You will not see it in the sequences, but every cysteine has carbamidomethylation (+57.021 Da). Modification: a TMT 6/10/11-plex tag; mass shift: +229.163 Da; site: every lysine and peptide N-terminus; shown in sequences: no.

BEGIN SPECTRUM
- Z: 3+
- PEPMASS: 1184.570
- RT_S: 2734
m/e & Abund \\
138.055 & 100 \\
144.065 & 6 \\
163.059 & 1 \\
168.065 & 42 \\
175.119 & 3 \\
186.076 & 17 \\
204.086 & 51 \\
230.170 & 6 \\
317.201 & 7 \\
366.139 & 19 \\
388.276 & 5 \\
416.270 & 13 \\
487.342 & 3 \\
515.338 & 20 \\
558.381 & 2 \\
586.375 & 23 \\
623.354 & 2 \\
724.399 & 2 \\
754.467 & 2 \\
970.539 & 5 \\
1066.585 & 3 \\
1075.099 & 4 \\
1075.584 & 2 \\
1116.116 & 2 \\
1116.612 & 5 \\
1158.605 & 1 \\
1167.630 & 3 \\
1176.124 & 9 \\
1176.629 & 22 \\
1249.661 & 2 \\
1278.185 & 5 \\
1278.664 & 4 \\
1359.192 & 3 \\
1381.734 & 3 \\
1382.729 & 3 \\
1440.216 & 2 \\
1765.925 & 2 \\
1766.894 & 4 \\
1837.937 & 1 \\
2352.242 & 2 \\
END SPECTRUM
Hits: no peptide assigned

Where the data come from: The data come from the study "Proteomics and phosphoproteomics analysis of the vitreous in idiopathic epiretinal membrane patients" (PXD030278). Organism(s): Homo sapiens. Vitreous lysed with protease and phosphatase inhibitors, acetone-precipitated, trypsin-digested, TMT-labelled, high-pH RP fractionated into 9 fractions, IMAC phosphopeptide enrichment; nanoLC-MS/MS on Orbitrap Exploris 480 with FAIMS, DDA HCD. Conditions of this sample: material: vitreous humor. Peptides were generated by digestion with trypsin. Precursors were fragmented using HCD; instrument: Orbitrap Exploris 480.